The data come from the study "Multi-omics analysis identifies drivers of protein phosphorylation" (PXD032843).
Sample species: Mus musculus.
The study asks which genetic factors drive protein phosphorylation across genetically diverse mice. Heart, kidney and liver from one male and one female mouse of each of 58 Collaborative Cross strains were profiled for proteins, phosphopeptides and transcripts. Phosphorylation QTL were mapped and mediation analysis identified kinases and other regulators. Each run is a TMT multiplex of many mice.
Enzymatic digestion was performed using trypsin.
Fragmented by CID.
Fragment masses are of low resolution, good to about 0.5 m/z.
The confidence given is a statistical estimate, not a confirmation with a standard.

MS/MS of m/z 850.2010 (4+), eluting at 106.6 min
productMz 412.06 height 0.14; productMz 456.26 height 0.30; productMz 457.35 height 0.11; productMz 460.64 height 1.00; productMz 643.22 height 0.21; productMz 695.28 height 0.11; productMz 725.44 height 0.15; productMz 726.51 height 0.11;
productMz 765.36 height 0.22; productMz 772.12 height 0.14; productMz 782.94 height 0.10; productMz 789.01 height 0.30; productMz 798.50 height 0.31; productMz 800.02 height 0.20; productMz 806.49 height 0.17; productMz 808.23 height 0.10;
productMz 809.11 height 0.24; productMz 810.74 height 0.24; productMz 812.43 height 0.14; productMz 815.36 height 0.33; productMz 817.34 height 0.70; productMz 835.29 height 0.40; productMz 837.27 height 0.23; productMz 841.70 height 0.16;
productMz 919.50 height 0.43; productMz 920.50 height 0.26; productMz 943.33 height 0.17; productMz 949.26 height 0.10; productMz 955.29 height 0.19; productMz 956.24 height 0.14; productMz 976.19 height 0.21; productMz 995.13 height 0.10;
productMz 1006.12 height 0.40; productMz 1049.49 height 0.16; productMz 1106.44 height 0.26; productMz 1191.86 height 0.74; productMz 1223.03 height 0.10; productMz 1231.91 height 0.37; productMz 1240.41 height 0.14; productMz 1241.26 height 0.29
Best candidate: [+304.2071]-LSGINEIPRPFSPPVTSNTS[+79.9663]PPPTAPLAR (prob. 40%) / [+304.2071]-LSGINEIPRPFS[+79.9663]PPVTSNTSPPPTAPLAR (prob. 20%) / [+304.2071]-LSGINEIPRPFSPPVTS[+79.9663]NTSPPPTAPLAR (prob. 10%) / [+304.2071]-LSGINEIPRPFSPPVTSNT[+79.9663]SPPPTAPLAR (prob. 5%) / another sequence or form (prob. 25%)
The peaks do not settle the modification site.
Protein: F-BAR domain only protein 2 (Fcho2, Q3UQN2)
Protein's organism: Mus musculus
Neutral mass: 3396.775 Da
Assignments, assuming the first:
460.64 y9++
919.50 y9+
456.26 y4+
920.50 y9+ M+1
1106.44 b18++
955.29 b15++
725.44 y7+
412.06 y8++
1240.41 b20++ or y23++
457.35 y4+ M+1